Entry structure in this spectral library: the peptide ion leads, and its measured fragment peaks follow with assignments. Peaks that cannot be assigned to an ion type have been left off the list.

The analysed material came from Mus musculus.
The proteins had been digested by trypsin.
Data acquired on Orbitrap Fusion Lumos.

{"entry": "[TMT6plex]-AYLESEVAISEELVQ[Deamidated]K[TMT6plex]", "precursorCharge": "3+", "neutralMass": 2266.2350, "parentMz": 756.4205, "masses": [102.055,199.071,217.082,230.170,259.092,346.125,376.276,487.308,505.319,577.355,604.387,706.398,717.471,775.419,793.431,846.513,904.462,922.472,975.554,1021.540,1062.587,1092.577,1205.661], "heights": [12,7,18,45,8,15,75,9,90,13,61,28,25,9,17,14,10,100,8,37,19,59,9], "ion": ["imm(E)","int ES-H2O","int ES","tag ion","int EE","int ESE","y1+","y2-H2O+","y2+","b3+","y3+","b4+","y4+","b5-H2O+","b5+","y5+","b6-H2O+","b6+","y6+","b7+","y7+","b8+","b9+"]}
How sure: confident, 99%

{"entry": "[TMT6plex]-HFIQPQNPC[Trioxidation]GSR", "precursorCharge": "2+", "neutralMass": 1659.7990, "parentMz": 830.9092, "masses": [175.119,230.170,244.140,262.151,301.162,319.172,339.234,340.162,367.229,452.156,470.167,486.303,514.298,549.208,567.219,599.387,627.382,681.261,727.445,755.440,906.373,952.556,980.551,1066.599,1077.566,1094.594,1191.646], "heights": [16,16,4,32,6,100,5,3,26,4,18,6,35,4,34,6,39,3,9,69,12,4,9,5,5,31,4], "ion": ["y1+","tag ion","y2-H2O+","y2+","y3-H2O+","y3+","a1+","int PQN","b1+","y4-H2O+","y4+","a2+","b2+","y5-H2O+","y5+","a3+","b3+","y6+","a4+","b4+","y8+","a6+","b6+","a7+","b7-NH3+","b7+","b8+"]}
How sure: probable, 90%

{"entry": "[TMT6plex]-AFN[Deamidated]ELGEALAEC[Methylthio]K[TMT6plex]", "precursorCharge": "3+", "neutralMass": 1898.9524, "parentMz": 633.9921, "masses": [102.055,120.081,157.134,171.113,173.092,185.128,187.071,201.087,230.170,258.109,300.156,301.207,376.276,448.276,525.273,563.303,636.305,654.315,692.345,725.353,777.435,787.420,805.429,838.436,844.441,862.451,909.475,963.498,991.493,1034.534,1062.530,1175.613], "heights": [14,5,9,4,7,8,30,9,23,7,11,7,38,11,83,50,11,81,89,100,5,8,50,22,6,53,8,9,68,10,75,5], "ion": ["imm(E)","imm(F)","int AL-CO","int LG","int EA-CO","int AL","int GE","int EA","tag ion","int GEA","int ELG","b1+","y1+","b2+","y2+","b3+","y3-H2O+","y3+","b4+","y4+","a5+","b5-H2O+","b5+","y5+","b6-H2O+","b6+","y6+","a7+","b7+","a8+","b8+","b9+"]}
How sure: confident, 99%

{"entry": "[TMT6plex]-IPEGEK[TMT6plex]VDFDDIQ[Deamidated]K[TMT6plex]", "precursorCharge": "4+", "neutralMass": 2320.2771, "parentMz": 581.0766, "masses": [102.055,120.081,230.170,315.259,343.254,376.275,487.307,493.157,505.318,556.839,606.373,618.402,626.369,663.886,737.419,848.456,852.446,869.490], "heights": [8,14,70,16,50,64,17,8,100,40,31,8,8,29,11,7,59,7], "ion": ["imm(E)","imm(F)","tag ion","a1+","b1+","y1+","y2-H2O+","int DFDD","y2+","b6++","b7++","y3+","b4+","b8++","b9++","y5+","b11++","int PEGEK[TMT6plex]V"]}
How sure: confident, 99%